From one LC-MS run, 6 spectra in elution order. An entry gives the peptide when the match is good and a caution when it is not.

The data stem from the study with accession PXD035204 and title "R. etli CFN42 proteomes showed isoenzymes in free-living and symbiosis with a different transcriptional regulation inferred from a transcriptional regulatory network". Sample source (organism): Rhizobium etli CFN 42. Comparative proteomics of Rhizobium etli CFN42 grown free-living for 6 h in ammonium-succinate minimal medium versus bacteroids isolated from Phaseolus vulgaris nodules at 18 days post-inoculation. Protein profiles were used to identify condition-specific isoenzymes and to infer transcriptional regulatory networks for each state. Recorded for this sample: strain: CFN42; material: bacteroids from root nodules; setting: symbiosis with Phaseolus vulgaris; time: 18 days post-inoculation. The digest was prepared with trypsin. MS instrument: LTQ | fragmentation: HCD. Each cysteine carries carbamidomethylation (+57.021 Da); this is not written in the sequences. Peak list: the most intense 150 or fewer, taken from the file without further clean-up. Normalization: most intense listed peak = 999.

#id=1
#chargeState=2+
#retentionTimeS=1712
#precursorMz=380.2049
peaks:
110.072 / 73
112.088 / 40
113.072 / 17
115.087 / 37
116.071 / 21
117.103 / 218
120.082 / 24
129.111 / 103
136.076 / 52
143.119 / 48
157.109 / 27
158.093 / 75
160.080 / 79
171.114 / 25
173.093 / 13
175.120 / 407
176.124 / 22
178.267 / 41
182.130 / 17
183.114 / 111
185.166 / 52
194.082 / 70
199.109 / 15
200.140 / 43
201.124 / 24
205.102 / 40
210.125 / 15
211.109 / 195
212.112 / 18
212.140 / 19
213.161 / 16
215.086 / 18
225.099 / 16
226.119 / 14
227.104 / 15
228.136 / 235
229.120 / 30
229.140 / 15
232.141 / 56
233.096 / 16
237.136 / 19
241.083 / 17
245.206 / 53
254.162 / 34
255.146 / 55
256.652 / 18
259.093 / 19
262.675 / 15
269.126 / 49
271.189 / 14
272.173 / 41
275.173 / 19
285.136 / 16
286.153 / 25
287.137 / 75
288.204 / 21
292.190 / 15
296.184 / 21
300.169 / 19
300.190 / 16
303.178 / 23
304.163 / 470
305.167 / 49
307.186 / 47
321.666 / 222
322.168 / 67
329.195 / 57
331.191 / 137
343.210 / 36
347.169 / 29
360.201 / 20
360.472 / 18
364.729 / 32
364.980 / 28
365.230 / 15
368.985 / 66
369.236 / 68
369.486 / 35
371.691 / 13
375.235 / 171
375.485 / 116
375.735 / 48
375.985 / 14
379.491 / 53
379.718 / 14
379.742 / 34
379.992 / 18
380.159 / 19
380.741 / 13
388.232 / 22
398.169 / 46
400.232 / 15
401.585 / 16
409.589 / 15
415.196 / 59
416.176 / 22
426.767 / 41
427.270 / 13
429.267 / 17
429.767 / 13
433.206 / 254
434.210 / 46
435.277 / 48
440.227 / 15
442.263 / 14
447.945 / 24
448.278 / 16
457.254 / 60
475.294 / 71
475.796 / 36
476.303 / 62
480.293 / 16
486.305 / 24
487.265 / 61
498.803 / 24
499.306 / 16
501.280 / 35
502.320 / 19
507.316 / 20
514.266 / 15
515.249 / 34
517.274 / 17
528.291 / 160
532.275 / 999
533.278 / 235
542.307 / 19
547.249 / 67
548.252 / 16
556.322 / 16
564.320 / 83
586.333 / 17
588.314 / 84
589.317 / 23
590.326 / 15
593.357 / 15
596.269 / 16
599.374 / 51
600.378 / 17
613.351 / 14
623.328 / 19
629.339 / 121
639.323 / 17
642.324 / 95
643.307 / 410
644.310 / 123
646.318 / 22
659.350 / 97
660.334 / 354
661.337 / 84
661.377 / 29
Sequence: VAEIDGR (very weak, 25%); or none of these (moderate, 75%)
Identified fragments: 175.12 y1, 232.14 y2, 347.17 y3, 660.33 y6, 171.11 b2, 157.11 y1-H2O, 158.09 y1-NH3, 642.32 y6-H2O, 643.31 y6-NH3, 321.67 y6-H2O^2, 143.12 a2, 371.69 precursor-NH3^2, 112.09 Imm-R-NH3, 176.12 y1 M+1, 322.17 y6-H2O^2 M+1, 644.31 y6-NH3 M+1, 661.34 y6 M+1

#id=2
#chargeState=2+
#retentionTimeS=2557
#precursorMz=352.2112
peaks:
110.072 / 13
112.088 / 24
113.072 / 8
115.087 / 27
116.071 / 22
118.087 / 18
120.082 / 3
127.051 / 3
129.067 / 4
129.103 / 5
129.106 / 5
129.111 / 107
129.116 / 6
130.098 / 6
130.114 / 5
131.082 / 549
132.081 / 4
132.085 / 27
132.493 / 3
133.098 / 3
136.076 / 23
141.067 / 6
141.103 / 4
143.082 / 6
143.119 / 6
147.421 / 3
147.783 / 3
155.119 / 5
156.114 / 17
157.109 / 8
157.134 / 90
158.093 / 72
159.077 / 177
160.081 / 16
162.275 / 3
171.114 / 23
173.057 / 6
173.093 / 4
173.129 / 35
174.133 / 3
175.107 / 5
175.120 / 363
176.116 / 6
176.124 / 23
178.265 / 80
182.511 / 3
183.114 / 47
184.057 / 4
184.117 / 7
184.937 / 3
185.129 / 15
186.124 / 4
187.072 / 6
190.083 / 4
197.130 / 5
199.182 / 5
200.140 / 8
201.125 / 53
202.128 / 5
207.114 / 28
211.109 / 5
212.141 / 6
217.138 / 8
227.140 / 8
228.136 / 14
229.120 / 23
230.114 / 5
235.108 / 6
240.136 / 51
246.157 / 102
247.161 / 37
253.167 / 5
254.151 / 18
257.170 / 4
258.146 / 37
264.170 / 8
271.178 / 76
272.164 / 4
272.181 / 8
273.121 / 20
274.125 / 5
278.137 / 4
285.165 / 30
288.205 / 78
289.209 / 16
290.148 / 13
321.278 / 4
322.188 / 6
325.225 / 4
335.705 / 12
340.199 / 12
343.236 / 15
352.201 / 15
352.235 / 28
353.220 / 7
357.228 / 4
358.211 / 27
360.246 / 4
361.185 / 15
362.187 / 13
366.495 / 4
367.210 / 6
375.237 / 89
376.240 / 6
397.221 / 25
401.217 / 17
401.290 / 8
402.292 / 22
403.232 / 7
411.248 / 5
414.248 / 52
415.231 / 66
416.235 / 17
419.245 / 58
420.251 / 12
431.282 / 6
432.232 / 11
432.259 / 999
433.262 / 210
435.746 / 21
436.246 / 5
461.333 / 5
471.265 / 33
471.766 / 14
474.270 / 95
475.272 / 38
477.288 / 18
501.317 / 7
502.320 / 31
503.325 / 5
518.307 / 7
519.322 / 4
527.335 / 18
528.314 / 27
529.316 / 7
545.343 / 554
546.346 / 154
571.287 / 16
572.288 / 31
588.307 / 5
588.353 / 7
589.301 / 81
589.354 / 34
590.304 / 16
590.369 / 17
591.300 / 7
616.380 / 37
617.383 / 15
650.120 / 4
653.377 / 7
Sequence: SAIGSLR (strong, 95%)
Modifications: none | Molecular formula: C29H54N10O10 | Mass error: +7.7 ppm | Cleavages seen: 6 of 6 | Taxon: Rhizobium etli
Identified fragments: 175.12 y1, 288.21 y2, 375.24 y3, 432.26 y4, 545.34 y5, 616.38 y6, 159.08 b2, 272.16 b3, 157.11 y1-H2O, 158.09 y1-NH3, 271.18 y2-NH3, 357.23 y3-H2O, 358.21 y3-NH3, 414.25 y4-H2O, 415.23 y4-NH3, 527.34 y5-H2O, 528.31 y5-NH3, 264.17 y5-H2O^2, 141.07 b2-H2O, 254.15 b3-H2O, 131.08 a2, 143.12 int. IG-CO, 157.13 int. AI-CO, 171.11 int. IG, 173.13 int. SL-CO, 183.11 int. SL-H2O, 185.13 int. AI, 201.13 int. SL, 240.14 int. IGS-H2O, 258.15 int. IGS, 112.09 Imm-R-NH3, 129.12 Imm-R, 132.09 a2 M+1, 160.08 b2 M+1, 174.13 int. SL-CO M+1, 176.12 y1 M+1, 184.12 int. SL-H2O M+1, 202.13 int. SL M+1, 272.18 y2-NH3 M+1, 289.21 y2 M+1, 376.24 y3 M+1, 416.24 y4-NH3 M+1, 433.26 y4 M+1, 529.32 y5-NH3 M+1, 546.35 y5 M+1, 617.38 y6 M+1

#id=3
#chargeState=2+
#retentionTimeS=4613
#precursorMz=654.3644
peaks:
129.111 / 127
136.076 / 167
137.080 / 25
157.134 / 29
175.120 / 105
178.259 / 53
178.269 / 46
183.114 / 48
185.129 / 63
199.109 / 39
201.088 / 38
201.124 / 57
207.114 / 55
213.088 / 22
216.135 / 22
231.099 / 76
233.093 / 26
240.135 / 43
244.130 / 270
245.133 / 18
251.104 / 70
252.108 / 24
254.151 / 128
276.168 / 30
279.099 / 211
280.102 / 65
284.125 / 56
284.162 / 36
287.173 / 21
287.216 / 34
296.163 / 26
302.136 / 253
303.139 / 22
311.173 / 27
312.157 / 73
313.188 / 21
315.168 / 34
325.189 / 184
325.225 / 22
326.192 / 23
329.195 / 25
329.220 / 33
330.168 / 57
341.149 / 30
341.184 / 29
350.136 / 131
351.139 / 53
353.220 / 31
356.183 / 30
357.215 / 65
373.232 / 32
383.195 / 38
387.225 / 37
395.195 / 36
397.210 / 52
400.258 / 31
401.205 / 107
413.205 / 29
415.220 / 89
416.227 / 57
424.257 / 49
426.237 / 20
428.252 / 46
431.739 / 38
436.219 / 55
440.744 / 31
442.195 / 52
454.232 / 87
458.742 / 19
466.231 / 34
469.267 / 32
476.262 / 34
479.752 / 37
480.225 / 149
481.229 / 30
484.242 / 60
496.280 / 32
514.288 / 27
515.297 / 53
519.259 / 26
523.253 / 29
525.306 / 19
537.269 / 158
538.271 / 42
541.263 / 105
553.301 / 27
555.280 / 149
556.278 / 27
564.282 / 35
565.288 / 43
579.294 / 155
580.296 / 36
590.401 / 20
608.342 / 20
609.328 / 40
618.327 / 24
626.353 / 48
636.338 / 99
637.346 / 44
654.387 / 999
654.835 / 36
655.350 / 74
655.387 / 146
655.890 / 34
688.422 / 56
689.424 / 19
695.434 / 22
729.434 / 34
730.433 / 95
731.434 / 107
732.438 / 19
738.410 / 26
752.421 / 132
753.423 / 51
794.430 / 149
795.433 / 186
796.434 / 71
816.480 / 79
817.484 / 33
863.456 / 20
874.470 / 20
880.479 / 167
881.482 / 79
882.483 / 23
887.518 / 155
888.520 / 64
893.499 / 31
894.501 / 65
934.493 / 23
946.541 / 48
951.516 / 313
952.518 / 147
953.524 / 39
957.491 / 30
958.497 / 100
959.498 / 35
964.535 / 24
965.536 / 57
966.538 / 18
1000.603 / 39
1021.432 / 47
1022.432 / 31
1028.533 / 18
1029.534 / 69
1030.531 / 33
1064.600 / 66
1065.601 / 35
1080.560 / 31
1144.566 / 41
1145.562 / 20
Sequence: no peptide assigned

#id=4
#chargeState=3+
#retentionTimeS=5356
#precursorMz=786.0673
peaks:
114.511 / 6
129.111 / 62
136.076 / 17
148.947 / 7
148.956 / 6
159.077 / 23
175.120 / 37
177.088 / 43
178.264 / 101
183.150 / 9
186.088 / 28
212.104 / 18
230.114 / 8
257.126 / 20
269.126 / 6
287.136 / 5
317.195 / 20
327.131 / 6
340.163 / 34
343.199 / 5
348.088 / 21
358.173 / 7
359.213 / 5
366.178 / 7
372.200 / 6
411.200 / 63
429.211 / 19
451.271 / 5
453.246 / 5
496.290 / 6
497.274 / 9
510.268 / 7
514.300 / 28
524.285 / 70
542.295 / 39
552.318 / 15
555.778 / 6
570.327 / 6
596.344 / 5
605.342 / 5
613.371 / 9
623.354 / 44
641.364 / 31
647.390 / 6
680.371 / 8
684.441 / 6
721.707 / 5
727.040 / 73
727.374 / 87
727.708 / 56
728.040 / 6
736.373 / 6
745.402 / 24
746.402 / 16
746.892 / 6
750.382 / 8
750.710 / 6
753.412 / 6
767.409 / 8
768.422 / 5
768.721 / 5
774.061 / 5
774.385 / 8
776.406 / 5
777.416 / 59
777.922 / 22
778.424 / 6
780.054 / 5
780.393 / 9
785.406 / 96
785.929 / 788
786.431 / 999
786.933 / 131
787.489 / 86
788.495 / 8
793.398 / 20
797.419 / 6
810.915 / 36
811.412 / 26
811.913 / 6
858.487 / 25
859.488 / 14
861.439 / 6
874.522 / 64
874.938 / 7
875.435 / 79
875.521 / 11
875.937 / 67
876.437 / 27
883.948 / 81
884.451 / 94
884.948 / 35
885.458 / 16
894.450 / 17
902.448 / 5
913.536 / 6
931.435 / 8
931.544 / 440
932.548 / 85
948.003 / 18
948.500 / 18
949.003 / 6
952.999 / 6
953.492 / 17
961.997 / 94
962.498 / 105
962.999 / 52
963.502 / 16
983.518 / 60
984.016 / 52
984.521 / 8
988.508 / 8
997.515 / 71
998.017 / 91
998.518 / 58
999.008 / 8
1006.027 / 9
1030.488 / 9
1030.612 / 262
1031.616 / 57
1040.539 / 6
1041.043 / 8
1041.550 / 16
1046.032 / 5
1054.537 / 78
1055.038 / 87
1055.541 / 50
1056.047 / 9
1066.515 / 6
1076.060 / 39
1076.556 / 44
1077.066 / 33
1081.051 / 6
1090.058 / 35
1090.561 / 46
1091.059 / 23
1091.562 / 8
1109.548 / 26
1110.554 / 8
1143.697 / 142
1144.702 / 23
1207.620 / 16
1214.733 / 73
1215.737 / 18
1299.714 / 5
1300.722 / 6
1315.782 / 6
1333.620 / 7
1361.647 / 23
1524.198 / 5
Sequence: none found

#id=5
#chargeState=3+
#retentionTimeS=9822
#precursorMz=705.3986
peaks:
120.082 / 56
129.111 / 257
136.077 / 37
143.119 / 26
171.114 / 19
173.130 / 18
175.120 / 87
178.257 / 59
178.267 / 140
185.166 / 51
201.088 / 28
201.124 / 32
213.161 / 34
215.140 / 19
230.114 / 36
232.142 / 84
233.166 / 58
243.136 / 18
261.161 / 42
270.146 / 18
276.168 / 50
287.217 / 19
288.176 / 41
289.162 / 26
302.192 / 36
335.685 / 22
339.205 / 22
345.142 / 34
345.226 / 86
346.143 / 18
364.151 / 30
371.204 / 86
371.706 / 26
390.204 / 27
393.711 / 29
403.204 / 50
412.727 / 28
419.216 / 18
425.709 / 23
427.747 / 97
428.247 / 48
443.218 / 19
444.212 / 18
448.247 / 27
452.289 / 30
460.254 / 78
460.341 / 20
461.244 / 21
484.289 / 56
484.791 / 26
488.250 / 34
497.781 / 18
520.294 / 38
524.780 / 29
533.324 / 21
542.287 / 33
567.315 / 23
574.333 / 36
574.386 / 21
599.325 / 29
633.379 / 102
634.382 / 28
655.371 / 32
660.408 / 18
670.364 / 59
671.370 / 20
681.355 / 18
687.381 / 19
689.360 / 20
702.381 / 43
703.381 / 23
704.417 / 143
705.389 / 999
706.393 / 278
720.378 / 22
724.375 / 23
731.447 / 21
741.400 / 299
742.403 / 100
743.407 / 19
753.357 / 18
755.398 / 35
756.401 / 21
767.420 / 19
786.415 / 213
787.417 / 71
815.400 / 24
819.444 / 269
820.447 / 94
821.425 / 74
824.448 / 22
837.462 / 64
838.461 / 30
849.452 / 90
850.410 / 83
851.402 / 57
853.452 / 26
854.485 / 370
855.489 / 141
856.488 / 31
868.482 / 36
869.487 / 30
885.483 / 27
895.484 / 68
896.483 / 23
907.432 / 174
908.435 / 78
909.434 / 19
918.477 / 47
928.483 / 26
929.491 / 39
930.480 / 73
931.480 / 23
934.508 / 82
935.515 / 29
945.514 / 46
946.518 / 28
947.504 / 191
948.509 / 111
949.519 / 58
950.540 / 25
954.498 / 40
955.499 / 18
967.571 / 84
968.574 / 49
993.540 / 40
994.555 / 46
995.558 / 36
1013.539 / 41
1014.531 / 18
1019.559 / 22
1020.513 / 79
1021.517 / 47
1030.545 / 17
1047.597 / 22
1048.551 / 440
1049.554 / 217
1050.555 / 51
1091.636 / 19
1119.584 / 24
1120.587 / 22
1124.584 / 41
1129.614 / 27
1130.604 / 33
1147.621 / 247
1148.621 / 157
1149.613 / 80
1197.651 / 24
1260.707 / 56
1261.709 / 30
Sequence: GRTLVVATHDPLLAARMHR (weak, 60%); or GRTLVVATHPDLLAARMHR (very weak, 5%); or none of these (very weak, 35%)
Two adjacent residues could be the other way round.
Identified fragments for the first candidate: 175.12 y1, 443.22 y3, 599.33 y4, 670.36 y5, 335.69 y5^2, 741.40 y6, 371.20 y6^2, 854.49 y7, 427.75 y7^2, 967.57 y8, 484.29 y8^2, 1260.71 b12, 724.38 y6-NH3, 837.46 y7-NH3, 950.54 y8-NH3, 1047.60 y9-NH3, 1129.61 b11-H2O, 1130.60 b11-NH3, 371.71 y6^2 M+1, 428.25 y7^2 M+1, 484.79 y8^2 M+1, 671.37 y5 M+1, 742.40 y6 M+1, 743.41 y6 M+2, 838.46 y7-NH3 M+1, 855.49 y7 M+1, 856.49 y7 M+2, 968.57 y8 M+1, 1261.71 b12 M+1

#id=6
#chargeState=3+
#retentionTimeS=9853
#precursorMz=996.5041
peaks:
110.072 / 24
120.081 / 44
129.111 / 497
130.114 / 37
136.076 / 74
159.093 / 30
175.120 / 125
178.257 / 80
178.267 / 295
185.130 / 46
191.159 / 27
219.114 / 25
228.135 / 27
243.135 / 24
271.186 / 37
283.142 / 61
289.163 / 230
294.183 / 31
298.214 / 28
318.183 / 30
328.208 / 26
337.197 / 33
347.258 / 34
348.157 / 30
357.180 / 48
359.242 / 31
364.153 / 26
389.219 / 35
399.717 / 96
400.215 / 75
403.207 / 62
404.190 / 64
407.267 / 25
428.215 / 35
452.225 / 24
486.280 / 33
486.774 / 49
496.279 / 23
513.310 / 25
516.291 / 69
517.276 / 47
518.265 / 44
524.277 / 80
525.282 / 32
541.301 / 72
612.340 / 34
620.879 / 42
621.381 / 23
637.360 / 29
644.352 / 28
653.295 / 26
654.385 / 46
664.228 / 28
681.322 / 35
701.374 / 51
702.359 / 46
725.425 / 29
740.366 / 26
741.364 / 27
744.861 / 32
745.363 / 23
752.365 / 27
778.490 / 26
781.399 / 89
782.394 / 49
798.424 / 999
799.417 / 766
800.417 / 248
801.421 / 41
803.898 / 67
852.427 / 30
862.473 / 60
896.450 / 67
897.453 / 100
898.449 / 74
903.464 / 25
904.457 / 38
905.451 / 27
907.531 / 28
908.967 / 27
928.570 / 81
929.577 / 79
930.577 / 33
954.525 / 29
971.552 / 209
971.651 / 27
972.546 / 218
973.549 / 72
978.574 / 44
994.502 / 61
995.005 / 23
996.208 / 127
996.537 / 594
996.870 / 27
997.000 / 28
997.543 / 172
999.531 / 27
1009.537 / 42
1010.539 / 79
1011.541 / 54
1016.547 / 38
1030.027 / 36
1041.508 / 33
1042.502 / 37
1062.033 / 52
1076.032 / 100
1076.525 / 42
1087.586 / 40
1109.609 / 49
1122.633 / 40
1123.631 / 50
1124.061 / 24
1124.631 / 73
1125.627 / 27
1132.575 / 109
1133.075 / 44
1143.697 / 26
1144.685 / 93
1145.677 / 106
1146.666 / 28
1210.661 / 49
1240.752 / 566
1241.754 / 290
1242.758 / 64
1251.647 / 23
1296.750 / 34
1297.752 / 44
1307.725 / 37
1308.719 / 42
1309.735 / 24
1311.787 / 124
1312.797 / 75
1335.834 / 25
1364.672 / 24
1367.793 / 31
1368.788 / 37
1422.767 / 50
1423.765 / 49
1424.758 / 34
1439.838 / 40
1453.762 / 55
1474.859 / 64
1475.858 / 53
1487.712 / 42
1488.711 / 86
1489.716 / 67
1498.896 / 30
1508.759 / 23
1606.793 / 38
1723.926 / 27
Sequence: no reliable match